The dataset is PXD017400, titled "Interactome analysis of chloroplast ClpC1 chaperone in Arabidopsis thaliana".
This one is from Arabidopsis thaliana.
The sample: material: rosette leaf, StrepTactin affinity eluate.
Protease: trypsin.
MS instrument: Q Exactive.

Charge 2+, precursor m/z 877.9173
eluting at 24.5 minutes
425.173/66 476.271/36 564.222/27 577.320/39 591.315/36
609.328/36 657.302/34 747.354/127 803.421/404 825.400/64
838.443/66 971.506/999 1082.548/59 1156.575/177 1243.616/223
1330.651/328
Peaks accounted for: y4 = 476.27, y5 = 577.32, y7 = 803.42, y9 = 971.51, y11 = 1156.58, y12 = 1243.62, y13 = 1330.65, y14++ = 747.35, y10-NH3 = 1082.55, int(PAPETI) = 609.33
What it could be:
  FNYSSGQPAPETITDK - secure, 99%
Modifications: none | Chemical formula: C77H115N19O28 | Cleavages seen: 8 of 15